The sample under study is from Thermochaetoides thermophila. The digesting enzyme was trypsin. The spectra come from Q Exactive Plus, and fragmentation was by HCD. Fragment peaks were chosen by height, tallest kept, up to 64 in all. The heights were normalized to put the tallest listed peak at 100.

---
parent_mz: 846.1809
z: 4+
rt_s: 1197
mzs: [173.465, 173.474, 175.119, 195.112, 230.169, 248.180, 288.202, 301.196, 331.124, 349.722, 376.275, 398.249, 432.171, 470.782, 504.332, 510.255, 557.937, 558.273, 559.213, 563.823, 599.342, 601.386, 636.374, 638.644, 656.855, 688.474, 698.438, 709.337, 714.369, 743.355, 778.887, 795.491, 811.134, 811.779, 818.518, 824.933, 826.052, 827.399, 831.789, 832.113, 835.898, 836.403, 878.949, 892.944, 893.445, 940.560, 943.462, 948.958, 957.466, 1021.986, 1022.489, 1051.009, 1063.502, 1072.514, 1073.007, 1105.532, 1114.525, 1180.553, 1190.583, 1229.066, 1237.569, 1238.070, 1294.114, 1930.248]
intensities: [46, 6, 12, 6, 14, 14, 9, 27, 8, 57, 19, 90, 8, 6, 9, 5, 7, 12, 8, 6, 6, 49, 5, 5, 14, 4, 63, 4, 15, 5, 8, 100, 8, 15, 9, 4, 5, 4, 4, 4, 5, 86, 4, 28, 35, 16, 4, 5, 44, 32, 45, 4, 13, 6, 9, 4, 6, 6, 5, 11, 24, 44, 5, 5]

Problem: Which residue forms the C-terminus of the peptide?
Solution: That is lysine (K).

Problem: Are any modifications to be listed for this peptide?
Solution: Yes: a TMT 6/10/11-plex tag on the N-terminus, a TMT 6/10/11-plex tag on K2 and a TMT 6/10/11-plex tag on K23.

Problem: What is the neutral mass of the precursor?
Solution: Multiplying (m/z − 1.00728) by 4 gives a neutral mass of 3380.694 Da.

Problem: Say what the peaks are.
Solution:
795.491	y_5
398.249	y_5++
836.403	b_10++
698.438	y_4
349.722	y_4++
601.386	y_3
1022.489	b_13++ isotope
957.466	b_12++
1238.070	b_17++ isotope
893.445	b_11++ isotope
1021.986	b_13++
892.944	b_11++
301.196	y_3++
1237.569	b_17++
376.275	y_1
940.560	b_4
714.369	b_8++
230.169	whole tag
656.855	b_7++
1063.502	b_14-H2O++
558.273	b_10+++ isotope
1229.066	b_17-NH3++
1073.007	b_14++ isotope
504.332	y_2
432.171	internal TTND
331.124	internal TND
778.887	b_9++
557.937	b_10+++
599.342	b_6++
470.782	b_4++
1114.525	b_15-NH3++
195.112	internal PP
1072.514	b_14++
563.823	b_5++
638.644	b_12+++
1294.114	b_18++
948.958	b_12-NH3++
827.399	b_10-H2O++
688.474	b_2

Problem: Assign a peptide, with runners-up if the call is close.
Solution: {"[+229.1629]-TK[+229.1629]HDWADDEDIEETTNDLPPPQK[+229.1629]": "99%"}

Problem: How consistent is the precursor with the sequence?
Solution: We calculate m/z 846.1818, so the error is -1.1 ppm.

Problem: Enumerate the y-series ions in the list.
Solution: y1, y2, y3, y4 and y5.

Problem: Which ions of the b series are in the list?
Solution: b2, b4, b5, b6, b7, b8, b9, b10, b11, b12, b13, b14, b17 and b18.

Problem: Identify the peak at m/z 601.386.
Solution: mz=601.386; ion=y_3; description=the last 3 residues (PQK), charge 1+